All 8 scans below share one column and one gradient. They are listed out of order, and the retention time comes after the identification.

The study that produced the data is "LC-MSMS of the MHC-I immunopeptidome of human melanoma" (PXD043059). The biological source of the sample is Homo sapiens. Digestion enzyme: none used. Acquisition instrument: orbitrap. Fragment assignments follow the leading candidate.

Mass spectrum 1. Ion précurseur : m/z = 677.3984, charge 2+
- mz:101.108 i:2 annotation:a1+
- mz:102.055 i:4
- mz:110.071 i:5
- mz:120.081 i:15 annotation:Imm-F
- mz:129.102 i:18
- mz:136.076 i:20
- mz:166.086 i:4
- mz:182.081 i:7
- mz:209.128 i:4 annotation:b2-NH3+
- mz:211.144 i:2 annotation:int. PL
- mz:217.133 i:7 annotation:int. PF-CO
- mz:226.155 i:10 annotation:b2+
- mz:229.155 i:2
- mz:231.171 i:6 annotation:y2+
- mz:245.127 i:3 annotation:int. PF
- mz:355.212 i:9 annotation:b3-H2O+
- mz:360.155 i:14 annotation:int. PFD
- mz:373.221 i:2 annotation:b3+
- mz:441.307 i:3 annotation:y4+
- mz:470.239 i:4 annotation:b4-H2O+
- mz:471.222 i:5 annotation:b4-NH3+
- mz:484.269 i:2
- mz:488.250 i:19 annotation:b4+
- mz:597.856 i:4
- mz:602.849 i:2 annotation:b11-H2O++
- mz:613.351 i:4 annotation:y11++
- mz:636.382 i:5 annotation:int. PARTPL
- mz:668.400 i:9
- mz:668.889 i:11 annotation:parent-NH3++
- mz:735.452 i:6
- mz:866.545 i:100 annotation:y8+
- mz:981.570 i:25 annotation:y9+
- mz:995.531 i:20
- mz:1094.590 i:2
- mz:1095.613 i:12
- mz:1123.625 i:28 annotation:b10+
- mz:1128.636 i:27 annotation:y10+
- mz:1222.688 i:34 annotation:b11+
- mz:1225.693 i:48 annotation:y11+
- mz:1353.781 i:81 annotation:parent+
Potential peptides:
1. KPFDPARTPLVL | 99%
Recorded at 79.4 min

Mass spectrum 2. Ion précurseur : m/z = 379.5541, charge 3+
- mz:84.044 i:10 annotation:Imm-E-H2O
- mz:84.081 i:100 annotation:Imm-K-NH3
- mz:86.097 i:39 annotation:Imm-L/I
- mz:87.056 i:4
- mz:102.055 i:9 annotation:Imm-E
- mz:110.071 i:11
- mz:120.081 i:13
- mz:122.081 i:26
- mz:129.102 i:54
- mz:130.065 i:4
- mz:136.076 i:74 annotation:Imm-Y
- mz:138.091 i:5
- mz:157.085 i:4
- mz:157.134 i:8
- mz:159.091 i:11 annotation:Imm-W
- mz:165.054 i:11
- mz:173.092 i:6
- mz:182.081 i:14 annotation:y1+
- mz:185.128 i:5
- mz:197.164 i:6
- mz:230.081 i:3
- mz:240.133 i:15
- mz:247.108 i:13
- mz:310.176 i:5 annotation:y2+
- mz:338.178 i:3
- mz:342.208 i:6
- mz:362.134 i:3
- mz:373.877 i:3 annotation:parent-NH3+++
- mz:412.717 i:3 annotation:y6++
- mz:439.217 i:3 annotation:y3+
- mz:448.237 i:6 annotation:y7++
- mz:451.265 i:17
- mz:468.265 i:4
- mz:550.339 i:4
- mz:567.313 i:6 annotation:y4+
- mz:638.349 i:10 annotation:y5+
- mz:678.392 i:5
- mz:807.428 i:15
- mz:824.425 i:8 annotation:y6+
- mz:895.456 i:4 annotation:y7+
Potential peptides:
1. KLAWAKEKY | 99%
Recorded at 40.7 min

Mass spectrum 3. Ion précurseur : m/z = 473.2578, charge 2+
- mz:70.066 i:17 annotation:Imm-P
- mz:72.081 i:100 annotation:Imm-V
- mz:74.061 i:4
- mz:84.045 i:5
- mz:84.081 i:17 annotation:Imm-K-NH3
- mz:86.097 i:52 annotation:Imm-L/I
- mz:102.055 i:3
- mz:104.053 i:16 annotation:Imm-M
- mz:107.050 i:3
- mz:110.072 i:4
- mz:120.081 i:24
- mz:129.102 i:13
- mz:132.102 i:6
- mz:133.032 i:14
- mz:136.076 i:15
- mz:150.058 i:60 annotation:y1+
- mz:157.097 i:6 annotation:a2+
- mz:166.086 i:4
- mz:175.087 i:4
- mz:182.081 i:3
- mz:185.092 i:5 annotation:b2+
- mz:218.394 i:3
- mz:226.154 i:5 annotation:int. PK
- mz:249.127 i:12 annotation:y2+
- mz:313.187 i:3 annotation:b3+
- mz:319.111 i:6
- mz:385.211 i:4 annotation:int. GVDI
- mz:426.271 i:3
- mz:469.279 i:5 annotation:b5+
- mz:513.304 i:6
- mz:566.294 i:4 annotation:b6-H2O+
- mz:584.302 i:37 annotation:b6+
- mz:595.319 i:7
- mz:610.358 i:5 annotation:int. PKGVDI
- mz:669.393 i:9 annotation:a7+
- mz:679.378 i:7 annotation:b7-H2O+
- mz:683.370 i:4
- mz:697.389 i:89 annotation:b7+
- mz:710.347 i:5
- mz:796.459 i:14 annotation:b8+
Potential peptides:
1. SPKGVDIVM | 99%
Recorded at 64.6 min

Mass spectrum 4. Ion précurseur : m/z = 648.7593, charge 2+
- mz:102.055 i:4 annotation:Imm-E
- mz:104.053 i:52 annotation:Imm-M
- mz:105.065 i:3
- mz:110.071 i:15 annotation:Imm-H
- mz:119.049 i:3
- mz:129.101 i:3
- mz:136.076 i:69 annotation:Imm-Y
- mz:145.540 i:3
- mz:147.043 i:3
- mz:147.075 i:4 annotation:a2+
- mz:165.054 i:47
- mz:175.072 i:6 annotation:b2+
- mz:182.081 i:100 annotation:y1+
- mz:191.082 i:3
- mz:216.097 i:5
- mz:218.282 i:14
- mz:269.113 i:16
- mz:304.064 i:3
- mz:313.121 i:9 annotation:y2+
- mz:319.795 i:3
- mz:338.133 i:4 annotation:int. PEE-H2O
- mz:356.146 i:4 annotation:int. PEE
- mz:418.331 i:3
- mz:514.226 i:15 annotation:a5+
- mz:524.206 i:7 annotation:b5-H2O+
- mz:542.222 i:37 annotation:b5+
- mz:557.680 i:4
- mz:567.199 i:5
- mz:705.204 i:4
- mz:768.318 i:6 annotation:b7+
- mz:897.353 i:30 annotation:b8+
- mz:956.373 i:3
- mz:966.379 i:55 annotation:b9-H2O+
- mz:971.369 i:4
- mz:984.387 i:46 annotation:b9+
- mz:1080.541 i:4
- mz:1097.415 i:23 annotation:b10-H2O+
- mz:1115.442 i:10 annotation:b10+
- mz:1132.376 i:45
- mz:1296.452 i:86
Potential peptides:
1. SSETHPEESMY | 99%
Recorded at 41.1 min

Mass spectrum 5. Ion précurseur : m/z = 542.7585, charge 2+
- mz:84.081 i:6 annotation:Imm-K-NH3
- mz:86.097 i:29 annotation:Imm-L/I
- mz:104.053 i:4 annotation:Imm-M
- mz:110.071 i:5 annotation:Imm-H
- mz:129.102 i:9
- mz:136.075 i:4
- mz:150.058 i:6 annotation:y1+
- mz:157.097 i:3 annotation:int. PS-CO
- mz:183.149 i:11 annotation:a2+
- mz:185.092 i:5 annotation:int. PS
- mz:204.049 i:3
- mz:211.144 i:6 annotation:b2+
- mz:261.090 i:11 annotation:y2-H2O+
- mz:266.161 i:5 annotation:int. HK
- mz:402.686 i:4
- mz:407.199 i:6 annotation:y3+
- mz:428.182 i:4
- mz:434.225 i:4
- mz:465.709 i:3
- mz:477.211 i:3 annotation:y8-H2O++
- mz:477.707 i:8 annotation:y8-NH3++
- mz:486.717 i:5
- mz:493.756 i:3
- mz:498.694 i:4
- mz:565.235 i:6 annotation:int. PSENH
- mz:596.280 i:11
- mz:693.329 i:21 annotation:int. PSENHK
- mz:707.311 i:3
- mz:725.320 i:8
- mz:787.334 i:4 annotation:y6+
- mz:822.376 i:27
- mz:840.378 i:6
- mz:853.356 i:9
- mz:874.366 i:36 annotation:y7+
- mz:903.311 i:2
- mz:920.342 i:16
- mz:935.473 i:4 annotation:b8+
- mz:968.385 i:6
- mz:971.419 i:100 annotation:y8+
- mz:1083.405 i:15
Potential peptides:
1. LPSENHKEM | 99%
Recorded at 27.6 min

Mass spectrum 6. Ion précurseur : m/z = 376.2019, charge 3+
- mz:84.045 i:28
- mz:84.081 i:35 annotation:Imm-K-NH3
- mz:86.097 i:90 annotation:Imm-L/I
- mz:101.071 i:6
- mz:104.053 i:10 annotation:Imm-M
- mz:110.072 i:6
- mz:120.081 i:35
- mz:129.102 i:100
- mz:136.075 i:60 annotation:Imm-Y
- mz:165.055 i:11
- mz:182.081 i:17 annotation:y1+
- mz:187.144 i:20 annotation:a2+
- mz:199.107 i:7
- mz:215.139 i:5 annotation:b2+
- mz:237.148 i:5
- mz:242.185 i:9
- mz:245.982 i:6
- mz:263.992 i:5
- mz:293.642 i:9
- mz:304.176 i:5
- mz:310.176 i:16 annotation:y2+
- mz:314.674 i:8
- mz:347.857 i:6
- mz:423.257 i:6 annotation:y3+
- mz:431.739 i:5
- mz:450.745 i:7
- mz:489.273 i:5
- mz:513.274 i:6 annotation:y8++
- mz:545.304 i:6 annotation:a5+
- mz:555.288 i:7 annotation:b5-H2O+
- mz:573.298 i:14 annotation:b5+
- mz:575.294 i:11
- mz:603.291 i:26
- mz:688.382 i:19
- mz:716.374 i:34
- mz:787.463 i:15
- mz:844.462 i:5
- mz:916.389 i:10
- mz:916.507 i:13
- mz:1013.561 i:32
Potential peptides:
1. TLRDSMLKY | 99%
Recorded at 56.1 min

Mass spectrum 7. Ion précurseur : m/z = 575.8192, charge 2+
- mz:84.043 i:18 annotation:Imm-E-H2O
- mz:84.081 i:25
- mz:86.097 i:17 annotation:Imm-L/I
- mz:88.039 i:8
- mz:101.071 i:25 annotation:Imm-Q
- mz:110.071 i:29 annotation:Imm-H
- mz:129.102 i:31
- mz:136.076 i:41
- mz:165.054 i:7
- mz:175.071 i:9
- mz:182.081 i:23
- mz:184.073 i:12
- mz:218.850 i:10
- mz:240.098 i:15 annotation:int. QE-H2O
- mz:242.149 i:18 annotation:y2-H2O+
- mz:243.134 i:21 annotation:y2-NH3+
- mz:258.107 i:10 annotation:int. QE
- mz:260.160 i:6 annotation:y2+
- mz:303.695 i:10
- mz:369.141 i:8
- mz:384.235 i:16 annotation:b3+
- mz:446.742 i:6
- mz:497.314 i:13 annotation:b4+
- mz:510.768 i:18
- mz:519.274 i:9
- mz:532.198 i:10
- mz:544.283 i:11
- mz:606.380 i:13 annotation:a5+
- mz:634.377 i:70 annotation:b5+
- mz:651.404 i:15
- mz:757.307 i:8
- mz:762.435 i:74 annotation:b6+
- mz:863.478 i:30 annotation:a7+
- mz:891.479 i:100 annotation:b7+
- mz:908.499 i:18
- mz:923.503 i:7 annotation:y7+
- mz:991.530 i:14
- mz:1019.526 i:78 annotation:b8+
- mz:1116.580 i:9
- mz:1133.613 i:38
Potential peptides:
1. VQRLHQEQL | 99%
Recorded at 35.5 min

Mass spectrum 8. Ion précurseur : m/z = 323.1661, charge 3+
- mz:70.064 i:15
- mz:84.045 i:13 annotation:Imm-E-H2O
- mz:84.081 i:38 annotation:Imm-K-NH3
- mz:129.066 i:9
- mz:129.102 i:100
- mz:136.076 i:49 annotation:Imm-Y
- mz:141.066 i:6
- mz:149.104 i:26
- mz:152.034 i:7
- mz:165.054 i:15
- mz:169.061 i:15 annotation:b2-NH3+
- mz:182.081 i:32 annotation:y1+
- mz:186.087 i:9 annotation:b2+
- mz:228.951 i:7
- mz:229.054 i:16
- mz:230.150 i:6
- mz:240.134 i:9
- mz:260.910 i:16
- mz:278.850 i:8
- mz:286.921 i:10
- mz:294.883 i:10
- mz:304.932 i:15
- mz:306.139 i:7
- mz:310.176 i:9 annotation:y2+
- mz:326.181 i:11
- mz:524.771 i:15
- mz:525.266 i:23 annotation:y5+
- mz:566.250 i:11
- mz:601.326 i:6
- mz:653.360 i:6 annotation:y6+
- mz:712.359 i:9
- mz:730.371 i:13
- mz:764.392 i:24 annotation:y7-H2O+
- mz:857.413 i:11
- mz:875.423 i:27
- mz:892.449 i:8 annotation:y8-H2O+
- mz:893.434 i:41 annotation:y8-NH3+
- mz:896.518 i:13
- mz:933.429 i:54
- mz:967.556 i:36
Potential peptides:
1. GQEKGGTKY | 99%
Recorded at 11.0 min